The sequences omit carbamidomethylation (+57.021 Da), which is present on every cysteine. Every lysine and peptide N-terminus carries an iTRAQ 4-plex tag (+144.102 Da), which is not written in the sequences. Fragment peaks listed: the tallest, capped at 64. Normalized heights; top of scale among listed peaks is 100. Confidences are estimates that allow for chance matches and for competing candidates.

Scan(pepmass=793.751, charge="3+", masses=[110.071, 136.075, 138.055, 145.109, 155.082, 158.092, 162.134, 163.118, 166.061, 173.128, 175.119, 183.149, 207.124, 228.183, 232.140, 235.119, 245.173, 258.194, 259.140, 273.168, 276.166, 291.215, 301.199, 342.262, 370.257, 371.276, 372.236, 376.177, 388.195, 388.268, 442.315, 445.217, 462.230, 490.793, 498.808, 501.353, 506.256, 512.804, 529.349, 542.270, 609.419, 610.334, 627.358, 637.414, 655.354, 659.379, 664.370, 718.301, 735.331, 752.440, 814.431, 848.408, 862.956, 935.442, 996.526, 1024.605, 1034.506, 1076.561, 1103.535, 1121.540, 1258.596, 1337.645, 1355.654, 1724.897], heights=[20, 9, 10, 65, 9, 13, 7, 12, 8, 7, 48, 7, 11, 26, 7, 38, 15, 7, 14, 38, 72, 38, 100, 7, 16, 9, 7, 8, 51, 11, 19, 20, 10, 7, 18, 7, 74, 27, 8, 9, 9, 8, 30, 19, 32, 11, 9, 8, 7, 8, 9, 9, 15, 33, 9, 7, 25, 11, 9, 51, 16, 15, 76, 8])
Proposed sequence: QDGPLPKPHSVSLNDTETR, 0.99
Molecular formula: C96[13C]6H167N29[15N]2O34 | Theoretical neutral mass: 2378.2434 Da | Backbone bonds with an ion: 16 of 18 | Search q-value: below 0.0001 | Protein match: Vesicle-associated membrane protein-associated protein A (Vapa, Q9WV55) | Protein positions: 155-173 | Species: Mus musculus | Neutral mass: 2378.231 Da | Stretches of unproven order: N14-D15, T16-E17
Ions assigned:
y12: 1355.654
y4: 506.256
y2: 276.166
intact tag: 145.109
y10: 1121.540
b2: 388.195
y1: 175.119
int(PH): 235.119
b1: 273.168
y8: 935.442
b5: 655.354
a5: 627.358
b7^2: 512.804
y9: 1034.506
b3: 445.217
H immonium: 110.071
int(PK): 370.257
y11: 1258.596
y14^2: 862.956
a1: 245.173
y12-18: 1337.645
y2-17: 259.140
y1-17: 158.092
int(PH-28): 207.124
b4: 542.270
y7: 848.408
y17^2: 996.526
y13^2: 814.431
y10-18: 1103.535
b10-18^2: 664.370
int(GP): 155.082
y6-17: 718.301
y14: 1724.897
y6: 735.331
int(PK-28): 342.262
b7: 1024.605

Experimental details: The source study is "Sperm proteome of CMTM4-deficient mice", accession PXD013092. Species of origin: Mus musculus. Experimental condition: material: sperm; itraq mix: Cmtm4 knockout and wild type. Proteins were subjected to digestion with trypsin. Instrument: Q Exactive.